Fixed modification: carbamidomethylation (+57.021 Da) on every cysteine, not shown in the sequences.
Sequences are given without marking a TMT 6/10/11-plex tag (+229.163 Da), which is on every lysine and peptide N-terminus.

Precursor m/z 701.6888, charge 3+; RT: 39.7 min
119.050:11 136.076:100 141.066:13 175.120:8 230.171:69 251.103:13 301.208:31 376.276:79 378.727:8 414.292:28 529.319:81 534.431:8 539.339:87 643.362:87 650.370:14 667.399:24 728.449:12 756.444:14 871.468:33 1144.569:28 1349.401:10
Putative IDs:
1. ALDNLDGTDYEQYK	99%
Modifications: only the fixed ones; Molecular formula: C87[13C]8H145N19[15N]2O32; Theoretical neutral mass: 2102.0574 Da; Share of listed intensity explained: 91%; Bond coverage: 10 of 13; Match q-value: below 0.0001; Source protein: Apolipoprotein A-Ia (apoa1a, O42363); Location: 50-63; Taxon: Danio rerio; Order not fixed by the main ion series: G7-D9, Y10-E11
Fragment annotation: 376.276 [y1]; 539.339 [y2]; 667.399 [y3]; 301.208 [b1]; 414.292 [b2]; 529.319 [b3]; 643.362 [b4]; 756.444 [b5]; 871.468 [b6]; 1144.569 [b9]; 650.370 [y3-NH3]; 728.449 [a5]; 136.076 [imm(Y)]; 230.171 [whole tag]

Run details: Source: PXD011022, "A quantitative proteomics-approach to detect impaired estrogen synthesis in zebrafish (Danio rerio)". The biological material was derived from Danio rerio. Enzyme used for proteolysis: trypsin. Run on Q Exactive.